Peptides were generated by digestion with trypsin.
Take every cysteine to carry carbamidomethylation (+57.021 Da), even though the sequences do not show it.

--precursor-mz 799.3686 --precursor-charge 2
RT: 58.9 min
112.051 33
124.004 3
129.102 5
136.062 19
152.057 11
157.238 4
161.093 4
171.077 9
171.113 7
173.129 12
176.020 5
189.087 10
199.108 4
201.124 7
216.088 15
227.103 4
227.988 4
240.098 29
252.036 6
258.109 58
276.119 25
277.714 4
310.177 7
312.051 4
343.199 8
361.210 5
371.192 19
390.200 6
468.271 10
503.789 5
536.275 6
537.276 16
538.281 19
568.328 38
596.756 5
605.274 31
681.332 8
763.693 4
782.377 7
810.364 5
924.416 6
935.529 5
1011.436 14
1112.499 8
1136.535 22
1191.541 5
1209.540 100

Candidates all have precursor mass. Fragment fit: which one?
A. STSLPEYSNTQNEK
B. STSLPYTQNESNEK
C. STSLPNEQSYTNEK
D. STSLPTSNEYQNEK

D.

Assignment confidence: 0.99
Identified fragments:
mz,ion
390.200,y3 +NEK
681.332,y5 +YQ
810.364,y6 +E
924.416,y7 +N
1011.436,y8 +S
1112.499,y9 +T
1209.540,y10 +P
605.274,y10^2
189.087,b2 +ST
276.119,b3 +S
129.102,y1-18
1191.541,y10-18
596.756,y10-17^2
171.077,b2-18
258.109,b3-18
371.192,b4-18
161.093,a2
171.113,int. PT-28
173.129,int. SL-28
199.108,int. PT
201.124,int. SL